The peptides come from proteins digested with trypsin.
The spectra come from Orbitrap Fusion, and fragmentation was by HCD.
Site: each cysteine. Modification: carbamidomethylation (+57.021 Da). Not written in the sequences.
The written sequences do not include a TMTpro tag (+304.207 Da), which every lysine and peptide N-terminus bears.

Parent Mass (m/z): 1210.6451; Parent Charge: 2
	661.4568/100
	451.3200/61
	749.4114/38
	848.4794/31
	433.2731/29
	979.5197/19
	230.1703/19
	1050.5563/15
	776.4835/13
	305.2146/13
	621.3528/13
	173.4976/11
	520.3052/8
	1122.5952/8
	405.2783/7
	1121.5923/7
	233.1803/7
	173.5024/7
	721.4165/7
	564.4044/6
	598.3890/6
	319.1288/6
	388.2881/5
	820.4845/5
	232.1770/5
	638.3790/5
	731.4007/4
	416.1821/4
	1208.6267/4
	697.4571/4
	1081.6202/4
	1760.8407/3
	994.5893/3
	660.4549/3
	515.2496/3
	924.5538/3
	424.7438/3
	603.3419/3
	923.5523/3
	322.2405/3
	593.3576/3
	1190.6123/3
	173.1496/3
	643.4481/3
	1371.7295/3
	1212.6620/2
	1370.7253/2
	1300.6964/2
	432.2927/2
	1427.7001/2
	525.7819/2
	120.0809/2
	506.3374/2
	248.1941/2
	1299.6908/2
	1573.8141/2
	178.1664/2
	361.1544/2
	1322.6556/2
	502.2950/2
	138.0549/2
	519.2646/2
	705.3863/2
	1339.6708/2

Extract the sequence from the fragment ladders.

The neutral mass calculated from the precursor m/z 1210.6451 and charge 2+ is 2419.276 Da.

y-ion series, C-terminus onward, starting at 19.018 (water plus a proton):
y1 451.3200: +432.3022 = K(+304.21)
y2 564.4044: +113.0844 = L/I
y3 661.4568: +97.0524 = P
y4 776.4835: +115.0267 = D
y5 923.5523: +147.0688 = F
y6 994.5893: +71.0370 = A
y7 1081.6202: +87.0309 = S
y8 1212.6620: +131.0418 = M
y9 1299.6908: +87.0288 = S
y10 1370.7253: +71.0345 = A
From the last y ion up to MH+: 1049.56 = a stretch of undetermined residues

With a proton (1.007) as the starting point, the b ladder from the N-terminus reads:
b1 433.2731: +432.2658 = Q with the terminal +304.21
b2 520.3052: +87.0321 = S
b3 621.3528: +101.0476 = T
b4 749.4114: +128.0586 = Q
b5 848.4794: +99.0680 = V
b6 979.5197: +131.0403 = M
b7 1050.5563: +71.0366 = A
b8 1121.5923: +71.0360 = A
b9 1208.6267: +87.0344 = S
b10 1339.6708: +131.0441 = M

It matches QSTQVMAASMSAFDPLK, which is 2419.274 Da by calculation. Caveat: nothing in these steps tells L from I.

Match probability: 99%
Ion assignments: 451.3200 y(1) +K | 564.4044 y(2) +L | 661.4568 y(3) +P | 776.4835 y(4) +D | 923.5523 y(5) +F | 994.5893 y(6) +A | 1081.6202 y(7) +S | 1212.6620 y(8) +M | 1299.6908 y(9) +S | 1370.7253 y(10) +A | 433.2731 b(1) +Q | 520.3052 b(2) +S | 621.3528 b(3) +T | 749.4114 b(4) +Q | 848.4794 b(5) +V | 979.5197 b(6) +M | 1050.5563 b(7) +A | 1121.5923 b(8) +A | 1208.6267 b(9) +S | 1339.6708 b(10) +M | 643.4481 y(3)-H2O | 502.2950 b(2)-H2O | 603.3419 b(3)-H2O | 731.4007 b(4)-H2O | 1190.6123 b(9)-H2O | 405.2783 a(1) | 593.3576 a(3) | 721.4165 a(4) | 820.4845 a(5) | 361.1544 int MAAS | 120.0809 immonium F | 305.2146 intact tag | 924.5538 y(5) 13C | 1122.5952 b(8) 13C | 1300.6964 y(9) 13C | 1371.7295 y(10) 13C